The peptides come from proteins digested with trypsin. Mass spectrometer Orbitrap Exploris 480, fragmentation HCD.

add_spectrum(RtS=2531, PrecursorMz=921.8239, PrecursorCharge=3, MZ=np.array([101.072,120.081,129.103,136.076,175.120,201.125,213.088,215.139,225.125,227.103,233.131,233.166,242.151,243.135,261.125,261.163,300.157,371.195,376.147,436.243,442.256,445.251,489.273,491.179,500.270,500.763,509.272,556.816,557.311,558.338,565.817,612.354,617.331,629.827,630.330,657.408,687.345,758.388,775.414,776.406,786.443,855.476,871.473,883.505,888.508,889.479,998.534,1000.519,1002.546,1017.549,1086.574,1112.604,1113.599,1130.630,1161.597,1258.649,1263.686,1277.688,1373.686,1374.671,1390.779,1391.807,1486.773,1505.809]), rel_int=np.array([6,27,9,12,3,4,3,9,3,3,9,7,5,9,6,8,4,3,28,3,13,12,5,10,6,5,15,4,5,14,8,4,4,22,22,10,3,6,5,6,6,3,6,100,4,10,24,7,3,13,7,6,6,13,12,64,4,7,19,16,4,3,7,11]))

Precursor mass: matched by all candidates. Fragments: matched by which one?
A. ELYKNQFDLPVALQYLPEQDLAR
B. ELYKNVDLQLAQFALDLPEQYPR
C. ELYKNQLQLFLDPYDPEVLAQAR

ELYKNQLQLFLDPYDPEVLAQAR, option C.

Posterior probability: 0.99
Interpreted peaks: [(175.120, "y1"), (445.251, "y4"), (558.338, "y5"), (657.408, "y6"), (786.443, "y7"), (883.505, "y8"), (442.256, "y8²⁺"), (998.534, "y9"), (1161.597, "y10"), (1258.649, "y11"), (629.827, "y11²⁺"), (1373.686, "y12"), (687.345, "y12²⁺"), (1486.773, "y13"), (243.135, "b2"), (776.406, "b6"), (889.479, "b7"), (1017.549, "b8"), (509.272, "b8²⁺"), (1130.630, "b9"), (565.817, "b9²⁺"), (1277.688, "b10"), (1390.779, "b11"), (1505.809, "b12"), (225.125, "b2-H2O"), (630.330, "b5-H2O"), (758.388, "b6-H2O"), (871.473, "b7-H2O"), (436.243, "b7-H2O²⁺"), (1000.519, "b8-NH3"), (500.270, "b8-H2O²⁺"), (500.763, "b8-NH3²⁺"), (1112.604, "b9-H2O"), (1113.599, "b9-NH3"), (556.816, "b9-H2O²⁺"), (557.311, "b9-NH3²⁺"), (215.139, "a2"), (213.088, "int DP"), (227.103, "int PE"), (233.131, "int PY-CO"), (233.166, "int LF-CO"), (242.151, "int QL"), (261.125, "int PY"), (261.163, "int LF"), (489.273, "int LFLD"), (491.179, "int DPYD"), (101.072, "Q immonium"), (120.081, "F immonium"), (136.076, "Y immonium")]